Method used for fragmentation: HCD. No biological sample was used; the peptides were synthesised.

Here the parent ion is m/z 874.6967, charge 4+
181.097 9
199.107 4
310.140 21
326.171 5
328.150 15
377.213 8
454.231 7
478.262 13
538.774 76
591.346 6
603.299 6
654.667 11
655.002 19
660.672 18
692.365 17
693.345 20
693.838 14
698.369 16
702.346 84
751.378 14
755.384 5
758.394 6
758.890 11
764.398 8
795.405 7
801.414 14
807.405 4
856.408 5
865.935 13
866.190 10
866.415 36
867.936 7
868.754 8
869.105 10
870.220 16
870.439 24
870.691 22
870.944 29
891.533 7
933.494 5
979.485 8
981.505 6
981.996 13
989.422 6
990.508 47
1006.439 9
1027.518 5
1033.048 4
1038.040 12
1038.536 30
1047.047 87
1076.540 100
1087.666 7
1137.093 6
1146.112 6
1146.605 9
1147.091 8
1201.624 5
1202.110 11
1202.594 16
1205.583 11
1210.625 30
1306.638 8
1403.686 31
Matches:
  QWSSMRTEPVKPVPQLDLPTEPLDC[Carbamidomethyl]LTTTR 0.90
Modified residues: carbamidomethylation on C25; Molecular formula: C152H247N41O49S2; Calculated monoisotopic mass: 3494.7538 Da; Explained intensity: 83%; Backbone bonds with an ion: 12 of 29; Precursor neutral mass: 3494.758 Da
Peak assignments: {"181.097": "internal PT-H2O", "199.107": "internal PT", "310.140": "internal TEP-H2O", "326.171": "internal EPV", "328.150": "internal TEP", "377.213": "y3", "454.231": "internal PQLD", "478.262": "y4", "538.774": "y9²⁺", "591.346": "y5", "603.299": "y10²⁺", "660.672": "b17³⁺", "693.345": "y12-H2O²⁺", "693.838": "y12-NH3²⁺", "698.369": "b18³⁺", "702.346": "y12²⁺", "751.378": "y6", "755.384": "b13-NH3²⁺", "758.890": "y13²⁺", "764.398": "b20³⁺", "807.405": "b21³⁺", "866.415": "y7", "867.936": "b15-NH3²⁺", "870.439": "prec-NH3⁴⁺", "870.691": "prec-NH3⁴⁺ isotope", "870.944": "prec-NH3⁴⁺ 2nd isotope", "979.485": "y8", "981.505": "b17-H2O²⁺", "981.996": "b17-NH3²⁺", "989.422": "b8-NH3", "990.508": "b17²⁺", "1006.439": "b8", "1038.040": "b18-H2O²⁺", "1038.536": "b18-NH3²⁺", "1047.047": "b18²⁺", "1076.540": "y9", "1137.093": "b20-H2O²⁺", "1146.112": "b20²⁺", "1146.605": "b20²⁺ isotope", "1201.624": "b21-H2O²⁺", "1202.110": "b21-NH3²⁺", "1205.583": "y10", "1210.625": "b21²⁺", "1306.638": "y11", "1403.686": "y12"}